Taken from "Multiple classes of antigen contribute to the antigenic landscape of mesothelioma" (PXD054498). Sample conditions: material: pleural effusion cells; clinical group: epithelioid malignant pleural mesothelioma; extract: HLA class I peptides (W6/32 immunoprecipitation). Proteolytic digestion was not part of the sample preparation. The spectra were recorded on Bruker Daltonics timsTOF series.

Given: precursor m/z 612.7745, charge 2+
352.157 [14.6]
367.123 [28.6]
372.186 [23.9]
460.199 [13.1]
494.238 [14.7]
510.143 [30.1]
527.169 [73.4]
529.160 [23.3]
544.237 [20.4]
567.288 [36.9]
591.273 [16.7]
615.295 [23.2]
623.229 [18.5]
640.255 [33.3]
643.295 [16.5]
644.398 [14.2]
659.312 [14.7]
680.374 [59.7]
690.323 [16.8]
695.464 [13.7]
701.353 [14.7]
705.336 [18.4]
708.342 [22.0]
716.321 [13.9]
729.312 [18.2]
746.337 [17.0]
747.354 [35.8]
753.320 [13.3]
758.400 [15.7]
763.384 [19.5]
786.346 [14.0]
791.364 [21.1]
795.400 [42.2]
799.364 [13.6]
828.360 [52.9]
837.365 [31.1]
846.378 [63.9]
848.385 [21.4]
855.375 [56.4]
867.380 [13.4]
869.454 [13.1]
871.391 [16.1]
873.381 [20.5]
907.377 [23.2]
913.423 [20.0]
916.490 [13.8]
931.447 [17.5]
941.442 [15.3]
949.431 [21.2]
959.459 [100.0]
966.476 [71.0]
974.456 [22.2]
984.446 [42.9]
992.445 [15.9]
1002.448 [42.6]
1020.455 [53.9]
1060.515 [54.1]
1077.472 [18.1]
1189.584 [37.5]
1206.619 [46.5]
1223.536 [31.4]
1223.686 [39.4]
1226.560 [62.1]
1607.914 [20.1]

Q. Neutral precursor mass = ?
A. In daltons, 1223.534, from (m/z − 1.00728) × 2.

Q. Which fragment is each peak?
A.
ion	m/z
y2	352.157
b5-H2O	527.169
y4	567.288
b6-H2O	640.255
y5	680.374
b7	786.346
y6	795.400
b8-H2O	855.375
b8	873.381
y8-NH3	949.431
y8	966.476
b9-H2O	1002.448
b9	1020.455
y9-H2O	1077.472

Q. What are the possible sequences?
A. EEGNDLKSFW - near certain, 99%

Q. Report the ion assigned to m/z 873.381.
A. m/z 873.381 is identified as b8, representing the first 8 residues (EEGNDLKS), charge 1+.

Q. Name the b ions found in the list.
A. b7, b8 and b9.